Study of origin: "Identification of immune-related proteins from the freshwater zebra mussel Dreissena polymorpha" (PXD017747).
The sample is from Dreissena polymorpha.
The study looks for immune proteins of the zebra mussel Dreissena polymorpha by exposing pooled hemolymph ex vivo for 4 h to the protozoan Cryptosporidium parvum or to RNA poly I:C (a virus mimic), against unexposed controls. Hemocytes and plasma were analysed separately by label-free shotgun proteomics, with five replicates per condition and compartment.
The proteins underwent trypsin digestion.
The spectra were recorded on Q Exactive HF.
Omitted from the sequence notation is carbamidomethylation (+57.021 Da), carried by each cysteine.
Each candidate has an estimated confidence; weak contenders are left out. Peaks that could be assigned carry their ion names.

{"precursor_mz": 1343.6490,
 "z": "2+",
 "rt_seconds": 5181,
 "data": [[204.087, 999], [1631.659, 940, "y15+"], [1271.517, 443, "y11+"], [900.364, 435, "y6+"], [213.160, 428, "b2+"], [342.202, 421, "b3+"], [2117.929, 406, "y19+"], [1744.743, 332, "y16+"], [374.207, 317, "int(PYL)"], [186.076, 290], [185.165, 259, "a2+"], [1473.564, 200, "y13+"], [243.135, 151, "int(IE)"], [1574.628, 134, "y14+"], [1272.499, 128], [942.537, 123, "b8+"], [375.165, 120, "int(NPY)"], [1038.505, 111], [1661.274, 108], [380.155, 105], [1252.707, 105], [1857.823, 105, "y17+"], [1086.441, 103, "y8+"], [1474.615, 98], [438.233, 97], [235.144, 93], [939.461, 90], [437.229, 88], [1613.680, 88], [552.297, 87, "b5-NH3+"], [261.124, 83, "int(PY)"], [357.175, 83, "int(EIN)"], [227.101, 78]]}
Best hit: VIEINPYLLGTMAGGAADCSYWER
Reliability: 90%
Chemical formula: C119H180N30O37S2
Calculated mass: 2685.2567 Da
Share of listed intensity explained: 68%
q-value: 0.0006
Neutral mass: 2685.283 Da
Order not fixed by the main ion series: V1-I2, I4-N5, P6-Y7, M12-A13, G14-A16, A17-D18, C19-R24